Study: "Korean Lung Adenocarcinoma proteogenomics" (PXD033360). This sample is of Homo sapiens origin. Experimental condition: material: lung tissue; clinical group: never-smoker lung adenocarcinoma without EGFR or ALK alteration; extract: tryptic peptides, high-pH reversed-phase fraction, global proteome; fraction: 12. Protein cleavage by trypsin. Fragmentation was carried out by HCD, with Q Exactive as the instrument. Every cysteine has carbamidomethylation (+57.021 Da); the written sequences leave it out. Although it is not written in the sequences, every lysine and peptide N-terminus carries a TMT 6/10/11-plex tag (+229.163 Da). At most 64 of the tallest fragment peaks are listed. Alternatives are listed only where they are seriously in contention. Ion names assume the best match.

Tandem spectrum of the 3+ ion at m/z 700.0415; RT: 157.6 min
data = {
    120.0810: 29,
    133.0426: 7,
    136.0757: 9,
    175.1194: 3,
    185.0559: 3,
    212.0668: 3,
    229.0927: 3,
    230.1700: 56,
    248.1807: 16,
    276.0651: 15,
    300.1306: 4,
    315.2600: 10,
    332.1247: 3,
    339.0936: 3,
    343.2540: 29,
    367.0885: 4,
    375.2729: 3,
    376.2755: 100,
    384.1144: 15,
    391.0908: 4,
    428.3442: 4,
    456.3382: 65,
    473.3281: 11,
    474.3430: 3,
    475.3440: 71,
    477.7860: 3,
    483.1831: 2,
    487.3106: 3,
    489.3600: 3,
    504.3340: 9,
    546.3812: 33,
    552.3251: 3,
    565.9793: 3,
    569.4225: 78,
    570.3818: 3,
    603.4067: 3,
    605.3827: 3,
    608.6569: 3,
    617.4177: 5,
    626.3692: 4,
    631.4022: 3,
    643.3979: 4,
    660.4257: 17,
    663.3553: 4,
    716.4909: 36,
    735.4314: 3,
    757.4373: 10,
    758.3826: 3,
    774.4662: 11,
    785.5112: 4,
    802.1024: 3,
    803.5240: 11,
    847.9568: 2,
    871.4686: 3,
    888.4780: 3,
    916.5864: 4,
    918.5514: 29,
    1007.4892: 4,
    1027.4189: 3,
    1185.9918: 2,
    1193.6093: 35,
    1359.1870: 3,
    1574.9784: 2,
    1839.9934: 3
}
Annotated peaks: y(1) +K (376.2755), y(2) +V (475.3440), y(3) +A (546.3812), y(4) +N (660.4257), y(5) +N (774.4662), b(1) +L (343.2540), b(2) +I (456.3382), b(3) +I (569.4225), b(4) +F (716.4909), b(5) +S (803.5240), b(6) +D (918.5514), b(8) +CD (1193.6093), y(4)-NH3 (643.3979), y(5)-NH3 (757.4373), y(6)-NH3 (888.4780), b(5)-H2O (785.5112), a(1) (315.2600), a(2) (428.3442), int. NN (229.0927), int. DC (276.0651), int. NNA (300.1306), int. DCD (391.0908), imm. F (120.0810), imm. C(cam) (133.0426), whole tag (230.1700)
Leading candidate: LIIFSDCDMNNAVK
Estimated probability: 0.99
Runners-up: none
Modified residues: only the fixed ones; Formula: C86[13C]8H154N20[15N]2O27S2; Theoretical neutral mass: 2097.1004 Da; Precursor error: +1.1 ppm; Intensity explained: 80%; Cleavages seen: 12 of 13; Protein: 4-trimethylaminobutyraldehyde dehydrogenase (ALDH9A1, P49189); Species: Homo sapiens; Observed mass: 2097.103 Da; Cleavage: one end was not made by the enzyme; Stretches of unproven order: C7-D8